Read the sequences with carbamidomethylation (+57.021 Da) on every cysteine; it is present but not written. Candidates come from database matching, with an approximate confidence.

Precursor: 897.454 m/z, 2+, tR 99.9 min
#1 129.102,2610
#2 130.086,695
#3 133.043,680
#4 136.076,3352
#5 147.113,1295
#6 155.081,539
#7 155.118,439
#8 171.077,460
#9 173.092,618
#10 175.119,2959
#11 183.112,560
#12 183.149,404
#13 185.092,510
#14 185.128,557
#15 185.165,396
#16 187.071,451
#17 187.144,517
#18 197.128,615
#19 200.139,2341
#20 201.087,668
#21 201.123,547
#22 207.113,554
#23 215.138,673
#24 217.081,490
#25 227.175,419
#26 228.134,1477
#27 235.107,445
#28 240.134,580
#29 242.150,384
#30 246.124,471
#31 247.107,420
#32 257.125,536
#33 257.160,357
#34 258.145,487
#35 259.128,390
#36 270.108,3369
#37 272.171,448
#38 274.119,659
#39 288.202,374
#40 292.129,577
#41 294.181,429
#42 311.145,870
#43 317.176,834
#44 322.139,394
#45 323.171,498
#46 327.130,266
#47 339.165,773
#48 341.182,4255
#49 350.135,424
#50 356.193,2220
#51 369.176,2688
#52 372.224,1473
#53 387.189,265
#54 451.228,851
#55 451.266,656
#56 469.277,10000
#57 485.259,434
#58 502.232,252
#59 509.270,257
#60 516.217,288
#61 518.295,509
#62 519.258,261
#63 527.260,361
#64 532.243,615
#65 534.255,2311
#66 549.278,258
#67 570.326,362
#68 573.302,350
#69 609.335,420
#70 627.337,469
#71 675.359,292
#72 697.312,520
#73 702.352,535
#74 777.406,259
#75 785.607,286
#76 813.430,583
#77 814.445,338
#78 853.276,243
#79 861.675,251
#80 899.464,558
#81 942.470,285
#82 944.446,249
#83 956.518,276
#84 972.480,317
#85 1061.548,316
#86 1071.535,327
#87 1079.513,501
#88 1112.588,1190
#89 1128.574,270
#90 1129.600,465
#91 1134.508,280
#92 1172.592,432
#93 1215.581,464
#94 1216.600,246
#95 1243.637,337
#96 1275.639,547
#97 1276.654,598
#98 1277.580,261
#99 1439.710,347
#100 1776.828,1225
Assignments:
m/z 129.102: y1-18
m/z 130.086: y1-17
m/z 136.076: immonium Y
m/z 147.113: y1
m/z 200.139: a2
m/z 228.134: b2
m/z 257.160: y2-18
m/z 258.145: y2-17
m/z 323.171: internal PPQ
m/z 339.165: b3-17
m/z 350.135: internal YGE
m/z 356.193: b3
m/z 372.224: y3
m/z 387.189: internal GEIS
m/z 451.266: y4-18
m/z 469.277: y4
m/z 502.232: b4-17
m/z 519.258: b4
m/z 570.326: y5
m/z 609.335: y6-18
m/z 627.337: y6
m/z 1112.588: y11
m/z 1275.639: y12
m/z 1276.654: y12 13C
What it could be:
1. NLQYYGEISVGTPPQK (near certain, 99%)
Chemical formula: C81H124N20O26
Share of listed intensity explained: 41%
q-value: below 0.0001

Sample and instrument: Sample species: Schistosoma mansoni. Sample conditions: material: male head; time: adult, 45 days after mouse infection; sex: male. Protease for the digest: trypsin.